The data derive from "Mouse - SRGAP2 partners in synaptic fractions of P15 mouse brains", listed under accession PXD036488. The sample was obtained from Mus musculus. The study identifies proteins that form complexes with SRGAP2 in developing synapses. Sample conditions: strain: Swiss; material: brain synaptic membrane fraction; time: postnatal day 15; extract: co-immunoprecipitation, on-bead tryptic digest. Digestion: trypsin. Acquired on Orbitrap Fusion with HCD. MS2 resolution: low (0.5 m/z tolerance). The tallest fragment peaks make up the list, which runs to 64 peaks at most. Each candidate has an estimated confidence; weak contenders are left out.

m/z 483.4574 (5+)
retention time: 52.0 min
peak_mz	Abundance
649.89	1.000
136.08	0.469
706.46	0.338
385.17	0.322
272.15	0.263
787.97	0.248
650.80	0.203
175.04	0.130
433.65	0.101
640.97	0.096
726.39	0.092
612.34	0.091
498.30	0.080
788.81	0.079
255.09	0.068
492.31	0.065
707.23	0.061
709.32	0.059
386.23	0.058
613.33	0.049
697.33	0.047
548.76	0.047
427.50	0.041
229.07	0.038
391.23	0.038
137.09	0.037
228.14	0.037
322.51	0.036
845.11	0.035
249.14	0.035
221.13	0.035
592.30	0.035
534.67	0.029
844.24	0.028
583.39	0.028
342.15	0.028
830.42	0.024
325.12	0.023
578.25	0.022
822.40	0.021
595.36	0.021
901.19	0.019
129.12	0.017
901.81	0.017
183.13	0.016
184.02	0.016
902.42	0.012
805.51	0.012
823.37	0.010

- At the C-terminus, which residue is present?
  Arginine, written R.

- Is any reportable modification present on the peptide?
  No, none.

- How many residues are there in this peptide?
  Number of residues: 20.

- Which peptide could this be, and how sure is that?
  RESRDHTTLSDIYLNNIIPR
Confidence in the match: very high

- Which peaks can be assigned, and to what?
  a1 = 129.12, imm(Y) = 136.08, y1 = 175.04, y2-NH3 = 255.09, y2 = 272.15, y3 = 385.17, y3 isotope = 386.23, b6++ = 391.23, b11+++ = 433.65, b8++ = 492.31, y4 = 498.30, b9++ = 548.76, b10++ = 592.30, y5-NH3 = 595.36, y5 = 612.34, y5 isotope = 613.33, b11-H2O++ = 640.97, b11++ = 649.89, b12-H2O++ = 697.33, b12++ = 706.46, y6 = 726.39, b13++ = 787.97, y7-NH3 = 822.40, y7-NH3 isotope = 823.37

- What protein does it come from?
  SLIT-ROBO Rho GTPase-activating protein 2 (Srgap2, Q91Z67), residues 108 to 127.

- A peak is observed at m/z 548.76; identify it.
  The ion at m/z 548.76 is b9++, corresponding to the first 9 residues (RESRDHTTL), charge 2+.

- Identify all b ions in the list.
  b6, b8, b9, b10, b11, b12 and b13.